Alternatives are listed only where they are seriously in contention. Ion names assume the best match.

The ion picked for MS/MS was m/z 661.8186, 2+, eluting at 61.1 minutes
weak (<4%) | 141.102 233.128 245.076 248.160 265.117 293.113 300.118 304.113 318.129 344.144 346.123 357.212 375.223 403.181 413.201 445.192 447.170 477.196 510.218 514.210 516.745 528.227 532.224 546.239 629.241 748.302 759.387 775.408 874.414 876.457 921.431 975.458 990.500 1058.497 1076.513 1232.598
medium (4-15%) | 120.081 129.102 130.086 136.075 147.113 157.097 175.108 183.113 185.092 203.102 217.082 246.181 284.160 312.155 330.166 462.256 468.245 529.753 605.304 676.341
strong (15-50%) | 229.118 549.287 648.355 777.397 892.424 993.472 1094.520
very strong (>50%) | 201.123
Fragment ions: {"147.113": "y1+", "246.181": "y2+", "375.223": "y3+", "462.256": "y4+", "549.287": "y5+", "648.355": "y6+", "777.397": "y7+", "892.424": "y8+", "993.472": "y9+", "1094.520": "y10+", "229.118": "b2+", "330.166": "b3+", "546.239": "b5+", "129.102": "y1-H2O+", "130.086": "y1-NH3+", "357.212": "y3-H2O+", "759.387": "y7-H2O+", "874.414": "y8-H2O+", "975.458": "y9-H2O+", "1076.513": "y10-H2O+", "312.155": "b3-H2O+", "413.201": "b4-H2O+", "528.227": "b5-H2O+", "201.123": "a2+", "175.108": "int. TT-CO", "203.102": "int. TT", "217.082": "int. TD", "245.076": "int. DE", "300.118": "int. TTD-H2O", "304.113": "int. SSE", "318.129": "int. TTD", "344.144": "int. DEV", "346.123": "int. TDE", "403.181": "int. EVSS", "445.192": "int. TDEV", "447.170": "int. TTDE"}
Peptide: DLTTDEVSSEVK (confidence 0.99)
Calculated mass: 1321.6249 Da
Taxon: Marchantia polymorpha
Precursor neutral mass: 1321.623 Da
Order taken from the database: D1-L2
Likely co-fragmented peptide: SPYEEFGGGANTVAHGYTK (3+), giving b2+ 185.092, y2+ 248.160, y4+ 468.245, b4+ 477.196, y5+ 605.304, y6+ 676.341, y7+ 775.408, y8+ 876.457, y9+ 990.500, y13+ 1232.598

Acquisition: The specimen is from Marchantia polymorpha. Digestion: trypsin. Instrument: Orbitrap Exploris 480; fragmentation: HCD.